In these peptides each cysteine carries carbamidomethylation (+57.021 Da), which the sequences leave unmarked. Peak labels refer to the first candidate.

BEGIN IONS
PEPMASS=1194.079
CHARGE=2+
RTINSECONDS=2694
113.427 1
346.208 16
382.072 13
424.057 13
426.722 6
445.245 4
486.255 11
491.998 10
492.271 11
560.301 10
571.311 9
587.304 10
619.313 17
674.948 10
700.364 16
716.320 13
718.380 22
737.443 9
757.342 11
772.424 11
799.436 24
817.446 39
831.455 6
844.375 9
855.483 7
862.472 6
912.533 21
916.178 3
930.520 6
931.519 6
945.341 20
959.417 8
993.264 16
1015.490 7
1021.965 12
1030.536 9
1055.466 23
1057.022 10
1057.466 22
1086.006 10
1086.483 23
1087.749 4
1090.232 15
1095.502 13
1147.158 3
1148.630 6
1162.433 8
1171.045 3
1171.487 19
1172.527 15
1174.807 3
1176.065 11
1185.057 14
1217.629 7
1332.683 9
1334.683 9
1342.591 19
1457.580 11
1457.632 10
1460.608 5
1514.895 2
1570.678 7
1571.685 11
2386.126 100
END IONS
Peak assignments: 346.208 b3, 560.301 b5, 700.364 b7-18, 718.380 b7, 757.342 y6, 799.436 b8-18, 817.446 b8, 844.375 y7, 912.533 b9-18, 930.520 b9, 931.519 b9 M+1, 1055.466 y9, 1086.006 y20-18(2+), 1086.483 y20-17(2+), 1185.057 parent-18(2+), 1217.629 b12, 1332.683 b13, 1342.591 y12, 1457.580 y13, 1570.678 y14, 1571.685 y14 M+1
Possible identities:
#1 VVFVDGTVLDTADPNSCTAFMK	0.90
Formula: C104H163N25O35S2
Explained intensity: 39%
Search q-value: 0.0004
Residues whose order the peaks leave open: V1-F3, V4-D5, G6-T7, T11-A12, P14-N15, C17-K22

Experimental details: Source species: Chlamydomonas reinhardtii. Sample details: material: purified mitochondria; extract: immunoprecipitation eluate. The peptides result from digestion with trypsin. Measurements were performed with Q Exactive as the instrument.